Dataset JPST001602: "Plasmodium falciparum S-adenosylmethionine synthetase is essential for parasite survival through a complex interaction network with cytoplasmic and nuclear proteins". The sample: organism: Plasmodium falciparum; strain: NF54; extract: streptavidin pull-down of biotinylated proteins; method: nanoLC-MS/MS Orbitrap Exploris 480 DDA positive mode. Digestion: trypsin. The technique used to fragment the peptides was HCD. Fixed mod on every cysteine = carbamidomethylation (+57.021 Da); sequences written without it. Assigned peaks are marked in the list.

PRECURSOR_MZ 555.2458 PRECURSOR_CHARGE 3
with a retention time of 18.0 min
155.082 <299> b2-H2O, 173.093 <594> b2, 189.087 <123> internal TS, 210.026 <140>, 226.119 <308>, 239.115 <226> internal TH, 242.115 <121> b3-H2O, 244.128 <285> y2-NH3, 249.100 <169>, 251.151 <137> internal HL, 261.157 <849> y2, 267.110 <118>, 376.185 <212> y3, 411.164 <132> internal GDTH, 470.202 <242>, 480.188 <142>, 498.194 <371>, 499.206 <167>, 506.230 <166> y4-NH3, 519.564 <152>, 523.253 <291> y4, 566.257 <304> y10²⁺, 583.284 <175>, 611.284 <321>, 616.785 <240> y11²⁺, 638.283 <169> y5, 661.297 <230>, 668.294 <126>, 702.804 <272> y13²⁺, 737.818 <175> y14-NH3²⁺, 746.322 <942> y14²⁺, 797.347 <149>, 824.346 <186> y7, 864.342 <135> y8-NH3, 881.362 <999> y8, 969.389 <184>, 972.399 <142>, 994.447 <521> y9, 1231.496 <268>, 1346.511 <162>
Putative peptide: ATSGDTHLGGEDFDNK, firm
Elemental formula: C68H102N20O29
Precursor error: +2.0 ppm
Matched intensity: 67%
Cleavages seen: 11 of 15
Neutral mass: 1662.716 Da